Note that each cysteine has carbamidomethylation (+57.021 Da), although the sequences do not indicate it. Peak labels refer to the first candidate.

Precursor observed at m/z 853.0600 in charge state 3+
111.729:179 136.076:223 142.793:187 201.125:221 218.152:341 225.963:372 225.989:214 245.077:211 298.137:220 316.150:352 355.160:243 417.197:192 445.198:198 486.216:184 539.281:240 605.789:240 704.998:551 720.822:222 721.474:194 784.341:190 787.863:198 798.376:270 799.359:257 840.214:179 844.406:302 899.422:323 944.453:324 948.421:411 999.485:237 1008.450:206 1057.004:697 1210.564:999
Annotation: 218.152 is y2 +AK, 798.376 is y7, 899.422 is y8 +T, 1210.564 is y11 +PDV, 605.789 is y11++, 787.863 is y14++ +SNY, 844.406 is y15++ +L, 1008.450 is y18++ +EQA, 1057.004 is y19++ +P, 201.125 is b2 +LS, 316.150 is b3 +D, 445.198 is b4 +E, 799.359 is b7 +PEQ, 999.485 is y18-H2O++, 298.137 is b3-H2O, 245.077 is int(DE), 136.076 is imm(Y)
Peptide call: LSDEPEQALSNYPDVTHVDNDAK
ID confidence: firm, 99%
Error: -1.3 ppm; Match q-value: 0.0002

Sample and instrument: Sampled organism(s): Scophthalmus maximus. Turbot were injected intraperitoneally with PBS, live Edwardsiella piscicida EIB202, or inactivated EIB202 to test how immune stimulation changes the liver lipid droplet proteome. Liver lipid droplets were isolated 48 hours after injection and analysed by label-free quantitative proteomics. Sample conditions: material: liver lipid droplets; time: 48 hours post-injection; treatment: PBS injection (control). Digestion: trypsin. Fragmentation by HCD; spectra measured on Q Exactive HF.